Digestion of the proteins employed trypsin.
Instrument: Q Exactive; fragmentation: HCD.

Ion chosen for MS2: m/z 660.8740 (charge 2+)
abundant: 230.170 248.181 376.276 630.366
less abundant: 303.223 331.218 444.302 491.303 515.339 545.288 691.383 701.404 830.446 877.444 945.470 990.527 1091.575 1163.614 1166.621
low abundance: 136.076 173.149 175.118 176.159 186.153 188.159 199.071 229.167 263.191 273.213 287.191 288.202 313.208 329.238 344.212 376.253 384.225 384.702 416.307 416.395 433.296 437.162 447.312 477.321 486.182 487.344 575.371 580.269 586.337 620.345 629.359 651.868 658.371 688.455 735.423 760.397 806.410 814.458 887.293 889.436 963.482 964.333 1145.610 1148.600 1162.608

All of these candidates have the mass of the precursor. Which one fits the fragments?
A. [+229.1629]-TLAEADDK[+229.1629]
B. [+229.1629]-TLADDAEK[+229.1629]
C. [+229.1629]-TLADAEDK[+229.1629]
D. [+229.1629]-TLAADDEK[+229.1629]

C, which is [+229.1629]-TLADAEDK[+229.1629]. Matched b and y ions by option: 10 for A, 10 for B, 14 for C and 10 for D.

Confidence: 99%
Annotation:
mz,ion
376.276,y1
491.303,y2
620.345,y3
691.383,y4
806.410,y5
877.444,y6
990.527,y7
331.218,b1
444.302,b2
515.339,b3
630.366,b4
701.404,b5
830.446,b6
945.470,b7
303.223,a1
416.307,a2
487.344,a3
651.868,p-18^2
230.170,cleaved tag